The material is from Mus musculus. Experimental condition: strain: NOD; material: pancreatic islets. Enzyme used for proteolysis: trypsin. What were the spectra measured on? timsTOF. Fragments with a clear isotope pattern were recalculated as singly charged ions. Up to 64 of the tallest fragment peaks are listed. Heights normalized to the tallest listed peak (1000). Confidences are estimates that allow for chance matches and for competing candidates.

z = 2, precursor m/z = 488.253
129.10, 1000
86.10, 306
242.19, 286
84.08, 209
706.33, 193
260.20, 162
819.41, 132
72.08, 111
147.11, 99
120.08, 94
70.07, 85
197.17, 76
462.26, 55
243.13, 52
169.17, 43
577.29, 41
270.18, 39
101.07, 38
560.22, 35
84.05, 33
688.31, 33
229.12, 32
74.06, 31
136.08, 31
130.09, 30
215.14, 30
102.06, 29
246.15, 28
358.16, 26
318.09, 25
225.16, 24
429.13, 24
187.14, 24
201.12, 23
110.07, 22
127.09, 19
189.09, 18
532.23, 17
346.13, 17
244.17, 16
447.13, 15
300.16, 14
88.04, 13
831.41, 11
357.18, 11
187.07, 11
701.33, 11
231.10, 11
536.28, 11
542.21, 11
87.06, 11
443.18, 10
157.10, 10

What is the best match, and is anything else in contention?
#1 [Carbamidomethyl]-VLEDSDLK 90%

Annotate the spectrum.
  72.08 immonium V
  84.05 immonium E-H2O
  84.08 immonium K-NH3
  86.10 immonium L/I
  88.04 immonium D
  102.06 immonium E
  129.10 a1
  130.09 y1-NH3
  147.11 y1
  157.10 b1
  201.12 DL-CO internal
  215.14 LE-CO internal
  229.12 DL internal
  242.19 a2
  243.13 LE internal
  260.20 y2
  270.18 b2
  318.09 DSD internal
  358.16 LED internal
  447.13 EDSD internal
  462.26 y4
  577.29 y5
  688.31 y6-H2O
  706.33 y6
  819.41 y7

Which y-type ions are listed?
y1, y2, y4, y5, y6 and y7.

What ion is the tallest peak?
Peak m/z 129.10 -> a1: the first residue (V), charge 1+, minus CO.